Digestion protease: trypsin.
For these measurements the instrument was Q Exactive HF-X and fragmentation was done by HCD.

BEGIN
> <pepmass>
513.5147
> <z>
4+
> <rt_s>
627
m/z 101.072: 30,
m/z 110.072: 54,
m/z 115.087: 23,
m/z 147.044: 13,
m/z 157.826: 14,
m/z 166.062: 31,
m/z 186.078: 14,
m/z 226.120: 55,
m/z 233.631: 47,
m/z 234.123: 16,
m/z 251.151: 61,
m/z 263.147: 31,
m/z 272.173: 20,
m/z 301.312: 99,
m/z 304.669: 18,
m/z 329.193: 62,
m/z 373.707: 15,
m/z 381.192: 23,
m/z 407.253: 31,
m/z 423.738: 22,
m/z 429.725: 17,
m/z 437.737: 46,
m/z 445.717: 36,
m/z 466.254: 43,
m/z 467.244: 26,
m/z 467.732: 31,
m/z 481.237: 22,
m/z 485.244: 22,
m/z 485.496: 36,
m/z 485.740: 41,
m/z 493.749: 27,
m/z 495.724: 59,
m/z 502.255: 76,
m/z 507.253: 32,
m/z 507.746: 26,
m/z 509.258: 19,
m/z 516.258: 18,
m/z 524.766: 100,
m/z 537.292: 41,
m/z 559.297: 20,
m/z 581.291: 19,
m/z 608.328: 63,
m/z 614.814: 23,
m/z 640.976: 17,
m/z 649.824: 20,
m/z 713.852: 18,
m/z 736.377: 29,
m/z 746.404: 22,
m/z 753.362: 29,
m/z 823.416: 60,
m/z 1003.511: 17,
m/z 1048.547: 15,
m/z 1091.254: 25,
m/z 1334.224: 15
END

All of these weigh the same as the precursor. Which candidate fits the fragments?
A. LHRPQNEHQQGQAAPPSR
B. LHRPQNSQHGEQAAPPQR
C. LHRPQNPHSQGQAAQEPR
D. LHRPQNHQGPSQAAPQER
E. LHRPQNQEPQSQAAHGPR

E, LHRPQNQEPQSQAAHGPR.

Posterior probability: 0.99
Peaks accounted for:
101.072 Imm-Q
110.072 Imm-H
226.120 int(PQ)
233.631 y4^2
251.151 b2
272.173 y2
304.669 y6^2
329.193 y3
373.707 b6^2
407.253 b3
437.737 b7^2
466.254 y4
467.244 y9-18^2
467.732 y9-17^2
485.244 y17^4
485.496 y17^4 isotope
493.749 b8-17^2
502.255 b8^2
509.258 precursor-17^4
516.258 y10-17^2
524.766 y10^2
537.292 y5
608.328 y6
614.814 b10^2
649.824 b11-17^2
713.852 b12-17^2
736.377 y7
746.404 b6
823.416 y8
1003.511 b8